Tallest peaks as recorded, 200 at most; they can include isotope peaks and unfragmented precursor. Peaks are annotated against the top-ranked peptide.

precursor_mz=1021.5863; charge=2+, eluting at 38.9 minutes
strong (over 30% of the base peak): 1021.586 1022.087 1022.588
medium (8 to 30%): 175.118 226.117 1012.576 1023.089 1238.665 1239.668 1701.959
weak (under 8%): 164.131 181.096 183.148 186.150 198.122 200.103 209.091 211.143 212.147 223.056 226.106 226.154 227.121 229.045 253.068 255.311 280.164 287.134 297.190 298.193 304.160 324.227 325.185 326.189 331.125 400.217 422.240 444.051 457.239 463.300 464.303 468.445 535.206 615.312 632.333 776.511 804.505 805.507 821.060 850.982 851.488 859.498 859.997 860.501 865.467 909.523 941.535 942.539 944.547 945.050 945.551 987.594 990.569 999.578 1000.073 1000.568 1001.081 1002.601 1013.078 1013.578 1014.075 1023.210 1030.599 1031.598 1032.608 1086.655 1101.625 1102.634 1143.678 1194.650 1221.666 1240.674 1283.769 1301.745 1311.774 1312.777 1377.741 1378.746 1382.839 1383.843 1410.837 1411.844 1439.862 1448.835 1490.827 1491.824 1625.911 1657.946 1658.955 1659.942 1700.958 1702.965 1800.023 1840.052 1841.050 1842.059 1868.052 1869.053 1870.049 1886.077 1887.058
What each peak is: 175.118 = y(1)+, 183.148 = internal PL-CO, 198.122 = a(2)+, 209.091 = b(2)-NH3+, 211.143 = internal PL, 212.147 = internal PL isotope, 226.117 = b(2)+, 227.121 = b(2)+ isotope, 287.134 = y(2)-NH3+, 297.190 = a(3)+, 298.193 = a(3)+ isotope, 304.160 = y(2)+, 324.227 = internal PLI, 325.185 = b(3)+, 326.189 = b(3)+ isotope, 400.217 = y(3)-NH3+, 422.240 = b(4)+, 457.239 = y(4)-NH3+, 615.312 = y(6)-NH3+, 632.333 = y(6)+, 776.511 = a(7)+, 804.505 = b(7)+, 805.507 = b(7)+ isotope, 850.982 = y(16)-NH3++, 851.488 = y(16)-NH3++ isotope, 859.498 = y(16)++, 859.997 = y(16)++ isotope, 860.501 = y(16)++ 2nd isotope, 941.535 = y(9)+, 942.539 = y(9)+ isotope, 944.547 = y(18)++, 945.050 = y(18)++ isotope, 945.551 = y(18)++ 2nd isotope, 1002.601 = a(9)+, 1012.576 = y(10)+, 1013.578 = y(10)+ isotope, 1021.586 = precursor++, 1022.087 = precursor++ isotope, 1022.588 = precursor++ 2nd isotope, 1023.089 = precursor++ 3rd isotope, 1030.599 = b(9)+, 1031.598 = b(9)+ isotope, 1032.608 = b(9)+ 2nd isotope, 1238.665 = y(12)+, 1239.668 = y(12)+ isotope, 1240.674 = y(12)+ 2nd isotope, 1283.769 = a(12)+, 1311.774 = b(12)+, 1312.777 = b(12)+ isotope, 1377.741 = y(13)-NH3+, 1378.746 = y(13)-NH3+ isotope, 1382.839 = a(13)+, 1383.843 = a(13)+ isotope, 1410.837 = b(13)+, 1411.844 = b(13)+ isotope, 1490.827 = y(14)-NH3+, 1491.824 = y(14)-NH3+ isotope, 1700.958 = y(16)-NH3+, 1701.959 = y(16)-NH3+ isotope, 1702.965 = y(16)-NH3+ 2nd isotope, 1800.023 = y(17)-NH3+, 1840.052 = a(18)+, 1841.050 = a(18)+ isotope, 1842.059 = a(18)+ 2nd isotope, 1868.052 = b(18)+, 1869.053 = b(18)+ isotope, 1870.049 = b(18)+ 2nd isotope
Top hit: (+26.02)-QAVPLIRPEAPIVGTGLER
Estimated probability: 90%
Modifications: an acetaldehyde adduct on the N-terminus
Calculated monoisotopic mass: 2041.1684 Da
Intensity explained: 89%
Bonds covered: 11 of 18
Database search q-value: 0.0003
Protein match: DNA-directed RNA polymerase subunit beta (rpoB, A5FIJ3)
Location: 650-668
Observed mass: 2041.158 Da

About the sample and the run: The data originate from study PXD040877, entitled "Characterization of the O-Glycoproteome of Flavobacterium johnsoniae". Species: Flavobacterium johnsoniae UW101. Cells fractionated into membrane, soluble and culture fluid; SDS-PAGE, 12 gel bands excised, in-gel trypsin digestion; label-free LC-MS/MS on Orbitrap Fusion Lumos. Sample details: strain: UW101; material: soluble fraction; extract: SDS-PAGE gel bands, trypsin digest. enzyme=trypsin. Spectrometer: Orbitrap Fusion Lumos.